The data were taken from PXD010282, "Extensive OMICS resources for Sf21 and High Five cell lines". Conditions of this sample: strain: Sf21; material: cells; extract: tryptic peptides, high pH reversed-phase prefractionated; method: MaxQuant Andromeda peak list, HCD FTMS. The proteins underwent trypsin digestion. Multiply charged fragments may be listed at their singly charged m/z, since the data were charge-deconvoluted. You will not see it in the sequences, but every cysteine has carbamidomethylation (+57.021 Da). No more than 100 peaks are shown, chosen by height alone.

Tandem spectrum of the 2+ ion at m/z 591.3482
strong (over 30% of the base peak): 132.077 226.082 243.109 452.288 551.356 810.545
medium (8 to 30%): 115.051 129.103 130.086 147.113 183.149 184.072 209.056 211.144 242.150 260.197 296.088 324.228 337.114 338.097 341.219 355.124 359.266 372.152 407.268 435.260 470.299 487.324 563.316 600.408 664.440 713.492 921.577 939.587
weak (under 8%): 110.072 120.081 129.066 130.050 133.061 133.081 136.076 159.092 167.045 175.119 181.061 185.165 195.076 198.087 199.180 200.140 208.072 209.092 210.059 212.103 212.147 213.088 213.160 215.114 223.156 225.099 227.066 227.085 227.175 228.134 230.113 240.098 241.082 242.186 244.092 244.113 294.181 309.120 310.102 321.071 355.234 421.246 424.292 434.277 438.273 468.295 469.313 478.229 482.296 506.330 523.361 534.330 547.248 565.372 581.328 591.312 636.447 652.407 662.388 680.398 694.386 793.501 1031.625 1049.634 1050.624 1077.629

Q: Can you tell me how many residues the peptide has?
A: 10 residues in total.

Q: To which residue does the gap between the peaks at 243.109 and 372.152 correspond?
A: The gap is 129.043, which matches glutamate (E), residue mass 129.043.

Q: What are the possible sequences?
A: NQEPILQVLK (confidence 0.99)

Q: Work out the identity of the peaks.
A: 147.113 is y1, 260.197 is y2, 359.266 is y3, 487.324 is y4, 600.408 is y5, 713.492 is y6, 810.545 is y7, 939.587 is y8, 470.299 is y8++, 534.330 is y9++, 243.109 is b2, 372.152 is b3, 129.103 is y1-H2O, 130.086 is y1-NH3, 242.186 is y2-H2O, 469.313 is y4-H2O, 921.577 is y8-H2O, 1049.634 is y9-H2O, 1050.624 is y9-NH3, 225.099 is b2-H2O, 226.082 is b2-NH3, 355.124 is b3-NH3, 215.114 is a2, 183.149 is internal PI-CO, 185.165 is internal VL-CO, 199.180 is internal IL-CO, 200.140 is internal QV-CO, 211.144 is internal PI, 213.160 is internal VL, 227.175 is internal IL, 228.134 is internal QV, 242.150 is internal LQ, 324.228 is internal PIL, 341.219 is internal LQV, 355.234 is internal ILQ, 452.288 is internal PILQ, 551.356 is internal PILQV, 664.440 is internal PILQVL, 212.147 is internal PI iso1, 227.085 is b2-NH3 iso1, 244.113 is b2 iso1

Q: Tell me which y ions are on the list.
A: y1, y2, y3, y4, y5, y6, y7, y8 and y9.

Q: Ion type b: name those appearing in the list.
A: b2 and b3.

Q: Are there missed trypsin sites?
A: No site was missed.

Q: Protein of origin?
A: SFRICE_005375 (SFRICE_005375, A0A2H1VR39, Spodoptera frugiperda), residues 28 to 37; the same sequence is also encoded elsewhere (other genes: 1).